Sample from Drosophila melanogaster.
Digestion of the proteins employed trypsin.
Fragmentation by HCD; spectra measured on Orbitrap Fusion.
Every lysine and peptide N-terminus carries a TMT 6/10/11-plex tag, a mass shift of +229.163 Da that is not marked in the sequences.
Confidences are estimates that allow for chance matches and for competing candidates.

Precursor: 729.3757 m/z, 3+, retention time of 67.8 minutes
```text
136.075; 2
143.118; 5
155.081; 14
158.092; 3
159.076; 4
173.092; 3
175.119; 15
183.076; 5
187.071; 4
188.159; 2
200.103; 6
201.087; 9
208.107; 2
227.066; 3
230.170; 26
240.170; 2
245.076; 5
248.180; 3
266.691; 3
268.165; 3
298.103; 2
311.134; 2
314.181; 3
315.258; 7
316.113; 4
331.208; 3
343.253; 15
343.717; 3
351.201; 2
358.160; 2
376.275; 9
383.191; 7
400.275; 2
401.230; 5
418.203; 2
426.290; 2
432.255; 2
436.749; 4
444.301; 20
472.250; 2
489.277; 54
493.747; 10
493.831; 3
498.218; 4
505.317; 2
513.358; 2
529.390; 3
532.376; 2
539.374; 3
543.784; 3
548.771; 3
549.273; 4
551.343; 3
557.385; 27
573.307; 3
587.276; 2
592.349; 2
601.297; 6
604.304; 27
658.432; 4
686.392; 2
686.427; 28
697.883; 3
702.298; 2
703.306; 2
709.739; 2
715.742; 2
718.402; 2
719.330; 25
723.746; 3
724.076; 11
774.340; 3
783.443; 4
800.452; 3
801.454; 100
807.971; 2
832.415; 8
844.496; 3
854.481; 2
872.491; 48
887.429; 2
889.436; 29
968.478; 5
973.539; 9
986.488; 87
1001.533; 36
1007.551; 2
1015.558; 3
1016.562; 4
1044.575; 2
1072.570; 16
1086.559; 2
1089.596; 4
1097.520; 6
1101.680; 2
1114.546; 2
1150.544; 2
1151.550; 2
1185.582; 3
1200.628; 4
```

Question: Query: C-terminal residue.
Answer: Arginine (R)

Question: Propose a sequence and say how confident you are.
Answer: ITLEDAEAQPGIDDGTGVR
Probability: 0.99

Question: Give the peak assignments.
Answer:
  175.119 y1
  331.208 y3
  432.255 y4
  489.277 y5
  604.304 y6
  719.330 y7
  832.415 y8
  889.436 y9
  986.488 y10
  493.747 y10(2+)
  1114.546 y11
  1185.582 y12
  343.253 b1
  444.301 b2
  557.385 b3
  686.427 b4
  801.454 b5
  872.491 b6
  1001.533 b7
  1072.570 b8
  1200.628 b9
  158.092 y1-17
  314.181 y3-17
  472.250 y5-17
  587.276 y6-17
  702.298 y7-17
  968.478 y10-18
  1097.520 y11-17
  548.771 y11-18(2+)
  426.290 b2-18
  539.374 b3-18
  783.443 b5-18
  854.481 b6-18
  315.258 a1
  529.390 a3
  658.432 a4
  844.496 a6
  973.539 a7
  1044.575 a8
  155.081 int. PG
  159.076 int. GT
  173.092 int. AE-28
  183.076 int. AE-18
  187.071 int. DA
  200.103 int. AQ
  201.087 int. AE
  227.066 int. ED-18
  245.076 int. ED
  268.165 int. PGI
  298.103 int. EDA-18
  316.113 int. EDA
  358.160 int. LED
  383.191 int. PGID
  498.218 int. PGIDD
  230.170 tag ion
  549.273 y11-18(2+) M+1

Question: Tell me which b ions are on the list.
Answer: b1, b2, b3, b4, b5, b6, b7, b8 and b9.

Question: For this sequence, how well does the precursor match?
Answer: The deviation from the calculated m/z of 729.3761 is -0.6 ppm.